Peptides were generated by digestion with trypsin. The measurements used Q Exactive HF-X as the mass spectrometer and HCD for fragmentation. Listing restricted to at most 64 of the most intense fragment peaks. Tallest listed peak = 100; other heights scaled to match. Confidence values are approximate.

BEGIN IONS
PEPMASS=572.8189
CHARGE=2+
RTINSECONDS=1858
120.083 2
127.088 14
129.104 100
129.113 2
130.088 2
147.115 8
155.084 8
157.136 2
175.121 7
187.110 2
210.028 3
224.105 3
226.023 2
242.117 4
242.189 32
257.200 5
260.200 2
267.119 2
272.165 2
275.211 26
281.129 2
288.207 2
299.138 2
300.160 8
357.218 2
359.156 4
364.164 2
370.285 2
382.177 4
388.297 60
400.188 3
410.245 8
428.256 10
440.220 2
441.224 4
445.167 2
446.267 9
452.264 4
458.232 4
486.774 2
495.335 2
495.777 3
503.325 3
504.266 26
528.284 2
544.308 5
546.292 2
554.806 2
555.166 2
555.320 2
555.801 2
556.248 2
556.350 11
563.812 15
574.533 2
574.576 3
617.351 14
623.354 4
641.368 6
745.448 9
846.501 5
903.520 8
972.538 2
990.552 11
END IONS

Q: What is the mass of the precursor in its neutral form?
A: Result 1143.623 Da; calc: (m/z − 1.00728) × 2.

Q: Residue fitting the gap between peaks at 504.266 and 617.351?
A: The residue matching the gap of 113.085 is leucine or isoleucine (L/I), residue mass 113.084.

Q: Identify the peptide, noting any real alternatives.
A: GPSGTKLPMTR (prob. 99%)

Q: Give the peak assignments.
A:
mz,ion
127.088,a2
155.084,b2
175.121,y1
224.105,b3-H2O
242.117,b3
281.129,b4-H2O
299.138,b4
382.177,b5-H2O
400.188,b5
452.264,y8++
486.774,y9-H2O++
495.777,y9++
504.266,y4
528.284,b6
544.308,y10++
563.812,prec-H2O++
617.351,y5
623.354,b7-H2O
641.368,b7
745.448,y6
846.501,y7
903.520,y8
972.538,y9-H2O
990.552,y9

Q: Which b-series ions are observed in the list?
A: b2, b3, b4, b5, b6 and b7.

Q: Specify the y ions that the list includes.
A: y1, y4, y5, y6, y7, y8, y9 and y10.

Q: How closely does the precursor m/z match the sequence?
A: Calculated m/z 572.8108 implies an error of +14.2 ppm.

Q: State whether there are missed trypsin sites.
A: n = 1; after K6.